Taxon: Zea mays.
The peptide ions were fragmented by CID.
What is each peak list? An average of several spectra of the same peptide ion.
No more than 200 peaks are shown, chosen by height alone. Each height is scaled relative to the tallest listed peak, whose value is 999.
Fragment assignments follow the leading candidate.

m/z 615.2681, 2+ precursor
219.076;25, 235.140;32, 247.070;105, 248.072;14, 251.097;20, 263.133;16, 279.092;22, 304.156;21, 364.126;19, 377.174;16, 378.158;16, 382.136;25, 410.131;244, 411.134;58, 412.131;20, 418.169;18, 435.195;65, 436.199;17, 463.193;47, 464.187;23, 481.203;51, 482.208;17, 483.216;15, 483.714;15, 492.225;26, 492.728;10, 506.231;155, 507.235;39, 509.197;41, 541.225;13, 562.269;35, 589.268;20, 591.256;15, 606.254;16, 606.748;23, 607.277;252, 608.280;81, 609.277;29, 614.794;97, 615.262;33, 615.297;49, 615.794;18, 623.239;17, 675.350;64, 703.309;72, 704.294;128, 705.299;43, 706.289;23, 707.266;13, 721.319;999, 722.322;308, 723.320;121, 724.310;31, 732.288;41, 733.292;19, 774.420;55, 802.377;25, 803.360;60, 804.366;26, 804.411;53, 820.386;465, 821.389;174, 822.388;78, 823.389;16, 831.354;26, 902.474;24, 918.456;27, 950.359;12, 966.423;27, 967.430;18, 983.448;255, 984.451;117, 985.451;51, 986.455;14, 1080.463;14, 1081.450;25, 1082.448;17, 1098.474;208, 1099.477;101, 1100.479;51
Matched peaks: y2 +ER 304.156; y3 +M 435.195; y4 +A 506.231; y5 +T 607.277; y6 +N 721.319; y7 +V 820.386; y8 +Y 983.448; y8^2+ 492.225; y9 +D 1098.474; b2 +MD 247.070; b3 +Y 410.131; b4 +V 509.197; b5 +N 623.239; y3-NH3 418.169; y5-H2O 589.268; y6-H2O 703.309; y6-NH3 704.294; y7-H2O 802.377; y7-NH3 803.360; y8-NH3 966.423; y9-H2O 1080.463; y9-NH3 1081.450; y9-NH3^2+ 541.225; b6-NH3 707.266; a2 219.076; a3 382.136; a4 481.203; precursor-H2O^2+ 606.254; precursor-NH3^2+ 606.748; precursor^2+ 615.262; int YV-CO 235.140; int DY-CO 251.097; int YV 263.133; int DY 279.092; int YVN 377.174; int DYV 378.158; b2 13C 248.072; b3 13C 411.134; b3 13C2 412.131; y3 13C 436.199; a4 13C 482.208; y8^2+ 13C 492.728; y4 13C 507.235; y5 13C 608.280; y5 13C2 609.277; y6-NH3 13C 705.299; y6 13C 722.322; y6 13C2 723.320; y7-NH3 13C 804.366; y7 13C 821.389; y7 13C2 822.388; y7 13C3 823.389; y8-NH3 13C 967.430; y8 13C 984.451; y8 13C2 985.451; y8 13C3 986.455; y9-NH3 13C 1082.448; y9 13C 1099.477; y9 13C2 1100.479
Best hit: MDYVNTAMER
Conf.: 99%
Could also be: -
Mods: none | Monoisotopic mass: 1228.5216 Da